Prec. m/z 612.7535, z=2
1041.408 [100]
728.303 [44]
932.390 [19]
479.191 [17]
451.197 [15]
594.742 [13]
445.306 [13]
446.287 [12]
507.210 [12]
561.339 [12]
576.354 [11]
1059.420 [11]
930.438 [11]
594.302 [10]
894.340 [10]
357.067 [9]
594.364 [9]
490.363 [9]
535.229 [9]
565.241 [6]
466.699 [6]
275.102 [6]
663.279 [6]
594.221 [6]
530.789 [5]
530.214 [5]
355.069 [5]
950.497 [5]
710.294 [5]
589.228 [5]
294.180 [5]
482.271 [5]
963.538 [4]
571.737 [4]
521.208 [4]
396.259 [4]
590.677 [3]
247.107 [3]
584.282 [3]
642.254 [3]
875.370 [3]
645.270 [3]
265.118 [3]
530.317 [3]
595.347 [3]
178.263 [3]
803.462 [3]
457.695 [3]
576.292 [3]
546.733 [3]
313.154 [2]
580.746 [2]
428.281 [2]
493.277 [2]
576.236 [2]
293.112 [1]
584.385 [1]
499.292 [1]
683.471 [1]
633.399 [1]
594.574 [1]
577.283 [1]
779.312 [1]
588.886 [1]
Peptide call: EYGFYHDFF
Estimated probability: 0.99
Other contenders: none
Molecular formula: C62H69N11O16
Calculated monoisotopic mass: 1223.4924 Da
Mass error: +0.1 ppm
Backbone bonds with an ion: 6 of 8
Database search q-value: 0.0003
Organism: Homo sapiens
Measured neutral mass: 1223.492 Da
Residues the ladder does not order: E1-Y2, H6-D7
Annotation:
a2 265.118
b2-H2O 275.102
b2 293.112
y2 313.154
y7-H2O^2 457.695
y7^2 466.699
b4-H2O 479.191
b8-H2O^2 521.208
b8^2 530.214
y4 565.241
b5-H2O 642.254
y5-H2O 710.294
y5 728.303
b6-H2O 779.312
y6 875.370
b7-H2O 894.340
y7 932.390
b8-H2O 1041.408
b8 1059.420

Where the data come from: Origin (species): Homo sapiens. Protease treatment was omitted before the peptides were measured. Fragmentation used: CID.